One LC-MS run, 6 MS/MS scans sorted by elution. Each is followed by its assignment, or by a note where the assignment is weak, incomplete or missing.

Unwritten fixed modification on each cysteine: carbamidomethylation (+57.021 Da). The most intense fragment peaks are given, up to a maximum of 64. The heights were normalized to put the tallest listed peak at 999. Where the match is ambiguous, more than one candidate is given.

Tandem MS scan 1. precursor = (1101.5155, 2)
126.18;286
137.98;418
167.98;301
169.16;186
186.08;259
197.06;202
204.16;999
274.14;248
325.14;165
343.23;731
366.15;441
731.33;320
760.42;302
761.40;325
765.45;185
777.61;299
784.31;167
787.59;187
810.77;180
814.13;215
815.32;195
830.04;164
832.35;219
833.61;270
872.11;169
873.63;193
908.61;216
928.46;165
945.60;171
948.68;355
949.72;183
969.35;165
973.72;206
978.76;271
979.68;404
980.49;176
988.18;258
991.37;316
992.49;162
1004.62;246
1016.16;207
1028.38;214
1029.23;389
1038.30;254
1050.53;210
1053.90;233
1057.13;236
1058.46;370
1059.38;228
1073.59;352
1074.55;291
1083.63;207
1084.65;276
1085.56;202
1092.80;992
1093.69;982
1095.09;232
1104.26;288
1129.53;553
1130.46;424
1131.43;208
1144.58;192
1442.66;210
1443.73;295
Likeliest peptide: N(+0.98)LREGTCPEAPTDECKPVK
Match confidence: 0.80
Close rivals: another sequence or form, probability 0.20
Assignments:
343.23,y3
760.42,y6
1073.59,y9
1144.58,y10
832.35,b7
1058.46,b9
1129.53,b10
1442.66,b13
325.14,y3-H2O
1092.80,prec-H2O^2
1059.38,b9 M+1
1074.55,y9 M+1
1130.46,b10 M+1

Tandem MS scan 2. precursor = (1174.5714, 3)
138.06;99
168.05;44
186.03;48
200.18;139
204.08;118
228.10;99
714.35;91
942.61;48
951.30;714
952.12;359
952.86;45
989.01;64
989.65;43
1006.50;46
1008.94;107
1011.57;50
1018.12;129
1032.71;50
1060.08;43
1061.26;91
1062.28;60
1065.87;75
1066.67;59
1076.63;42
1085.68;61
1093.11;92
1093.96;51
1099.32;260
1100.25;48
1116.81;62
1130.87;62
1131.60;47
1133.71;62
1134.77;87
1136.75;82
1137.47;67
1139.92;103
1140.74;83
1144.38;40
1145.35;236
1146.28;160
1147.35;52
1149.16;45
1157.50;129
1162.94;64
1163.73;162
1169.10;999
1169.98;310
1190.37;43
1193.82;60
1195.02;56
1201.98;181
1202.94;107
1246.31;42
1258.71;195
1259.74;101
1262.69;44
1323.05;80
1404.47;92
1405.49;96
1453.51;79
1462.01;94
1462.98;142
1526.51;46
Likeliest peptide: NLNEKDYELLCLDGTRKPVEEYAN(+0.98)CHLAR
Match confidence: 0.20
Close rivals: NLNEKDYELLCLDGTRKPVEEYANCHLAR as its M+1 isotope, probability 0.15; NLNEKDYELLCLDGTR(+0.98)KPVEEYANCHLAR, probability 0.05; another sequence or form, probability 0.60
Assignments under the best match:
1134.77,y9
951.30,y16^2
1008.94,y17^2
1065.87,y18^2
1145.35,y19^2
1201.98,y20^2
1258.71,y21^2
1323.05,y22^2
1404.47,y23^2
1462.01,y24^2
1526.51,y25^2
1018.12,y25^3
1061.26,y26^3
228.10,b2
714.35,b6
1006.50,b8
942.61,y16-H2O^2
200.18,a2
1093.11,b27^3 or y27-H2O^3
1136.75,y28^3 or y19-H2O^2

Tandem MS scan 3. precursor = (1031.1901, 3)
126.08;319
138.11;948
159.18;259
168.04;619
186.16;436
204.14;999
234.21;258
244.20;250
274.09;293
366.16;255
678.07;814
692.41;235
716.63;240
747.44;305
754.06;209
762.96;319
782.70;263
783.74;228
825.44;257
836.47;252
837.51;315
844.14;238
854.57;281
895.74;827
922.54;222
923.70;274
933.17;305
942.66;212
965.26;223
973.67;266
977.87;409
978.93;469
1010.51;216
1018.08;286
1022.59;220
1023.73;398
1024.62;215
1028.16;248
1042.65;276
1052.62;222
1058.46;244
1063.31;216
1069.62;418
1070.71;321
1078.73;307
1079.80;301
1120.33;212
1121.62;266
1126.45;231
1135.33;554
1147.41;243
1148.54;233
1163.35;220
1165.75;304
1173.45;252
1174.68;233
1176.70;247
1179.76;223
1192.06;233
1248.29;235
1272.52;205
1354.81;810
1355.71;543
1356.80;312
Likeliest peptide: SSTWSMTAHGTTFELVPTSPPKDVTVVSK as its M+1 isotope
Match confidence: 0.70
Close rivals: another sequence or form, probability 0.30
Assignments:
234.21,y2
747.44,y7
1069.62,y10
1354.81,y13
678.07,y13^2
1120.33,y21^2
1147.41,b11
762.96,b14^2
1052.62,y10-NH3
1042.65,y20-H2O^2
754.06,b14-H2O^2
159.18,immonium W
1070.71,y10 M+1
1355.71,y13 M+1

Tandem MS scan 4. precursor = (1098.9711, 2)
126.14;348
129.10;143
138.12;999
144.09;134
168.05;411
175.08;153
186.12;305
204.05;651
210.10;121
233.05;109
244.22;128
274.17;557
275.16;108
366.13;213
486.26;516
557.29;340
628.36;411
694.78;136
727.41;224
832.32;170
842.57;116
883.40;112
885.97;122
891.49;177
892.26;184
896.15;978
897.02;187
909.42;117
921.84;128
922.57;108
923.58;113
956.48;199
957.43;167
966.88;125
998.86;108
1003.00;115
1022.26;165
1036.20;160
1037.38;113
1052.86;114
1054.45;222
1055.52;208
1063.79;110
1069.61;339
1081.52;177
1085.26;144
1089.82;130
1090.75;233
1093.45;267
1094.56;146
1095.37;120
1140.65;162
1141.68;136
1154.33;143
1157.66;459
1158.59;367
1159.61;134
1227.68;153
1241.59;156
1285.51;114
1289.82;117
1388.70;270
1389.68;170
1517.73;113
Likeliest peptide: no reliable match

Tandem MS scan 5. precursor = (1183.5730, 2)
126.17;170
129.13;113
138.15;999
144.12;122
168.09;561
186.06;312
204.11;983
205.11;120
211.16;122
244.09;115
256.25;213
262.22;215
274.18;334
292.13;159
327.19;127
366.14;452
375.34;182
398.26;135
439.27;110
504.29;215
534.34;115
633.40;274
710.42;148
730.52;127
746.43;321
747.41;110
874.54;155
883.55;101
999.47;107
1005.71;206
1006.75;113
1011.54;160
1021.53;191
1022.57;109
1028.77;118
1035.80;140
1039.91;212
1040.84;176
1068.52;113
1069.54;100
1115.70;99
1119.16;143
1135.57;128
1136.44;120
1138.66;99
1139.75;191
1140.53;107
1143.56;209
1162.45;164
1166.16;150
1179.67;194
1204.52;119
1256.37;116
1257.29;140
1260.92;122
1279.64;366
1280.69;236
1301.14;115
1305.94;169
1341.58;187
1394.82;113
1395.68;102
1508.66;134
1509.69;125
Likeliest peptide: AALAAFNAQNN(+0.98)GSNFQLEEISR
Match confidence: 0.80
Close rivals: AALAAFNAQNNGSN(+0.98)FQLEEISR, probability 0.10
From protein: Alpha-2-HS-glycoprotein (AHSG, P02765)
Assignments under the best match:
262.22,y2
375.34,y3
504.29,y4
633.40,y5
746.43,y6
874.54,y7
1021.53,y8
1135.57,y9
1279.64,y11
1394.82,y12
1508.66,y13
256.25,b3
327.19,b4
398.26,b5
730.52,b8
747.41,y6 M+1
1022.57,y8 M+1
1280.69,y11 M+1
1395.68,y12 M+1
1509.69,y13 M+1

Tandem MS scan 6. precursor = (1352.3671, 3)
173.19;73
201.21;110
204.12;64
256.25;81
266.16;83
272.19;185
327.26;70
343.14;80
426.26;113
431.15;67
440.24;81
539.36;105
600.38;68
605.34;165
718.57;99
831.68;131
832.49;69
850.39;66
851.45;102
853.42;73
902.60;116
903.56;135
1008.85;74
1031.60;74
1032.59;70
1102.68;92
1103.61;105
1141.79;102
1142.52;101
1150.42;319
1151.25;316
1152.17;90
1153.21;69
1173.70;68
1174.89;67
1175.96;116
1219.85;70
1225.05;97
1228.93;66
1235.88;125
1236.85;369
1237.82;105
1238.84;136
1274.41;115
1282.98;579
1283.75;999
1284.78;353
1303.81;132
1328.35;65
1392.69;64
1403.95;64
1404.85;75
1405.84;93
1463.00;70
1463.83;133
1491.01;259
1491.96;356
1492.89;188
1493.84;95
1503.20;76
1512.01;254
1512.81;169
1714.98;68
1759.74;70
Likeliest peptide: ALAAVLLQALDRPASPPAPSGSQQ(+0.98)GPEEEAAEALLTETVR
Match confidence: 0.35
Close rivals: ALAAVLLQALDRPASPPAPSGSQ(+0.98)QGPEEEAAEALLTETVR, probability 0.30; ALAAVLLQ(+0.98)ALDRPASPPAPSGSQQGPEEEAAEALLTETVR, probability 0.05; another sequence or form, probability 0.30
Assignments under the best match:
605.34,y5
718.57,y6
831.68,y7
902.60,y8
1031.60,y9
1102.68,y10
1173.70,y11
1714.98,y16
1150.42,y22^2
1282.98,y25^2
256.25,b3
327.26,b4
426.26,b5
539.36,b6
851.45,b9
1235.88,b12
1403.95,b14
1491.01,b15
1141.79,y22-H2O^2
1274.41,y25-H2O^2
1303.81,b27-H2O^2
1463.00,a15
832.49,y7 M+1

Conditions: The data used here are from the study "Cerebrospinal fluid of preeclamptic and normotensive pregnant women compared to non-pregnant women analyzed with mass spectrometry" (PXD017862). This sample is of Homo sapiens origin. CSF (1 mL) taken before anesthetic administration, centrifuged within one hour, stored at -80 °C; label-free LC-MS/MS on an Orbitrap Fusion Lumos. Experimental condition: material: cerebrospinal fluid. Protease used: trypsin. The spectra come from Orbitrap Fusion Lumos, and fragmentation was by HCD. Fragments were measured at unit resolution, so match them within 0.5 m/z.